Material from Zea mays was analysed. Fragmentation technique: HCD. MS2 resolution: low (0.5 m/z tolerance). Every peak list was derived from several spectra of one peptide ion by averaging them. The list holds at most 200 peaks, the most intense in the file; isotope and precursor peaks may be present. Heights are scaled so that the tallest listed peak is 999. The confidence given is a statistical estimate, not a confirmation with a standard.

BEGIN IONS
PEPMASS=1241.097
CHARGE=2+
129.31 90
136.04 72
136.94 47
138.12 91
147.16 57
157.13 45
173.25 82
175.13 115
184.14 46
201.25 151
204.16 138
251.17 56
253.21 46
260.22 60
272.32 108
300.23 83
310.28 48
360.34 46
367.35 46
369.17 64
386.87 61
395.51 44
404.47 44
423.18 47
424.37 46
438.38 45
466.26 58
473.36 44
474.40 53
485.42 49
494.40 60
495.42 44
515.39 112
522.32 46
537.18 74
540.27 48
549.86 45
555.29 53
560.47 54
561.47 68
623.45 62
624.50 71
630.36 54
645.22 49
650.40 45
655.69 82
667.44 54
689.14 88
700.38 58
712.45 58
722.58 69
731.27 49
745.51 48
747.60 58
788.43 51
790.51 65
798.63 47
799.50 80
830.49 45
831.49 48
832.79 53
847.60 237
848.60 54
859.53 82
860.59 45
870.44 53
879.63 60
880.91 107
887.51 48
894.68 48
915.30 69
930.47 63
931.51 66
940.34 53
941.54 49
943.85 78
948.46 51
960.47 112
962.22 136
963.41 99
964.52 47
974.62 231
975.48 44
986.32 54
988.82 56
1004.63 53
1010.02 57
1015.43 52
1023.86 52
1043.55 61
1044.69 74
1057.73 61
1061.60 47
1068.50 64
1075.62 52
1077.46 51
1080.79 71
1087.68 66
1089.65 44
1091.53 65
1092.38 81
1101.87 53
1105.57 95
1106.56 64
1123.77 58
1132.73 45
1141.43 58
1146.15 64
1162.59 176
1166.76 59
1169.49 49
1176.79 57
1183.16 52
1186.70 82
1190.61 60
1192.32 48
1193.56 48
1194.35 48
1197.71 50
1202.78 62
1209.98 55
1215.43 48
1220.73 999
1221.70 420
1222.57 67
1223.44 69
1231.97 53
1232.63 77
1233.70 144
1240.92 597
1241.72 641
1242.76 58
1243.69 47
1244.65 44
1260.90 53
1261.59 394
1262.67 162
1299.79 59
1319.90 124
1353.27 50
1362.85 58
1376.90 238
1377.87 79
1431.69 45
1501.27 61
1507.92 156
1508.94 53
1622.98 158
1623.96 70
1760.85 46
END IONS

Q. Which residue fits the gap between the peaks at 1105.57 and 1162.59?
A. Here the gap is 57.02, a match for glycine (G) with its residue mass of 57.02.

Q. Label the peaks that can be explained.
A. 175.13 (y1+ +R); 474.40 (y3+ +WI); 561.47 (y4+ +S); 790.51 (y6+ +TQ); 847.60 (y7+ +G); 960.47 (y8+ +I); 1123.77 (y9+ +Y); 1220.73 (y10+ +P); 1319.90 (y11+ +V); 1376.90 (y12+ +G); 689.14 (y12++); 1507.92 (y13+ +M); 1622.98 (y14+ +D); 880.91 (y15++ +H); 201.25 (b2+ +SL); 300.23 (b3+ +V); 722.58 (b7+); 859.53 (b8+ +H); 974.62 (b9+ +D); 1105.57 (b10+ +M); 1162.59 (b11+ +G); 1261.59 (b12+ +V); 830.49 (y7-NH3+); 1202.78 (y10-H2O+); 1087.68 (b10-H2O+); 173.25 (a2+); 272.32 (a3+); 522.32 (a5+); 831.49 (a8+); 1233.70 (a12+); 848.60 (y7+ isotope); 860.59 (b8+ isotope); 975.48 (b9+ isotope); 1106.56 (b10+ isotope); 1221.70 (y10+ isotope); 1262.67 (b12+ isotope); 1377.87 (y12+ isotope); 1508.94 (y13+ isotope); 1623.96 (y14+ isotope)

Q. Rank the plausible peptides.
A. SLVYSGDHDMGVPYIGTQSWIR, 0.99

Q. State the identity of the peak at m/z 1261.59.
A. Assignment for m/z 1261.59: b12+, i.e. the first 12 residues (SLVYSGDHDMGV), charge 1+.

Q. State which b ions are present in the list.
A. b2, b3, b7, b8, b9, b10, b11 and b12.